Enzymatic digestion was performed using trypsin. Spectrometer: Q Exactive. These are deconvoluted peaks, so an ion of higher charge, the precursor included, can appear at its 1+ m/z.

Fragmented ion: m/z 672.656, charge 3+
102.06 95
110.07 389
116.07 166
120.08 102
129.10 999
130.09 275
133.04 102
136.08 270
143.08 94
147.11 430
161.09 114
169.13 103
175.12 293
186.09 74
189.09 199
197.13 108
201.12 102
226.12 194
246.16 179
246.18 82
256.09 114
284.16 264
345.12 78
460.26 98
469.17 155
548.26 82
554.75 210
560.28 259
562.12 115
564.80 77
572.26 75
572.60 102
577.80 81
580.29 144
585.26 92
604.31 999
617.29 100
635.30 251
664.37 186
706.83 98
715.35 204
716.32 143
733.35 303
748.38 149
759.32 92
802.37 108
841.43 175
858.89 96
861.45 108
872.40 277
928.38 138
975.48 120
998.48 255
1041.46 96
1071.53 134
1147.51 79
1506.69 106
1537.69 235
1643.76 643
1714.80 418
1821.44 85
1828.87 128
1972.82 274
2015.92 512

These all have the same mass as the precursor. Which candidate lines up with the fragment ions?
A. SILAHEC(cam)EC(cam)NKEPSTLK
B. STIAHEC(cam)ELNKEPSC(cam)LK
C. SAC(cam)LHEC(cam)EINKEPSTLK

B (STIAHEC(cam)ELNKEPSC(cam)LK).

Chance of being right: 99%
Peak identities: immonium E at 102.06, immonium H at 110.07, y1-H2O at 129.10, y1-NH3 at 130.09, immonium C(cam) at 133.04, y1 at 147.11, a2 at 161.09, b2 at 189.09, b3-H2O at 284.16, int PSC(cam) at 345.12, y14+++ at 572.26, y14+++ M+1 at 572.60, y5 at 604.31, b12++ at 706.83, y6-H2O at 715.35, y6-NH3 at 716.32, y6 at 733.35, y7 at 861.45, b8 at 928.38, y8 at 975.48, b9 at 1041.46, y12 at 1506.69, y13 at 1643.76, y14 at 1714.80